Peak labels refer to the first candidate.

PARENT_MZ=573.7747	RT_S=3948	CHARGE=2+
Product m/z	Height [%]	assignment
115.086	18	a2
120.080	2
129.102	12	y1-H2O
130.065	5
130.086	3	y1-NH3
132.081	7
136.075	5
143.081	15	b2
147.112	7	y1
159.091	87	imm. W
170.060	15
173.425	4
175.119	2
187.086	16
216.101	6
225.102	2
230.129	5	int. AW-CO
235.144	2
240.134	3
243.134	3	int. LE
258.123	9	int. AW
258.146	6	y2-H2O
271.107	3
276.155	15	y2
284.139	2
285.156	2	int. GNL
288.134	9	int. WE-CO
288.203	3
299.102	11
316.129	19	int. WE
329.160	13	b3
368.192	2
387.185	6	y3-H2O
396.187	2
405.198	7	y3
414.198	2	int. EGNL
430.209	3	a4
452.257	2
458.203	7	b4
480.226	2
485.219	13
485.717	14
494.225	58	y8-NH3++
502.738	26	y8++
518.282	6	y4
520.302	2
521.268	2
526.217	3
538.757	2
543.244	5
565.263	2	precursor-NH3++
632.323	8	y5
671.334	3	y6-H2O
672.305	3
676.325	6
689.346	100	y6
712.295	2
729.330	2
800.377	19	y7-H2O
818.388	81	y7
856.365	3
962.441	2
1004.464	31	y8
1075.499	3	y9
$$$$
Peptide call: AAWEGNLEEK (99%)
Calculated mass: 1145.5353 Da
Precursor error: -0.4 ppm
Share of listed intensity explained: 79%
Cleavages seen: 9 of 9
Organism: Enterocloster citroniae
Residues whose order the peaks leave open: none

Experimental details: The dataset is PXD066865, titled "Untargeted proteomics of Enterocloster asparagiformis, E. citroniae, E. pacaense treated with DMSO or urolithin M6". Conditions of this sample: material: cell lysate; treatment: vehicle (DMSO); time: 4 h. Proteolytic enzyme: trypsin. Instrument = Orbitrap Fusion.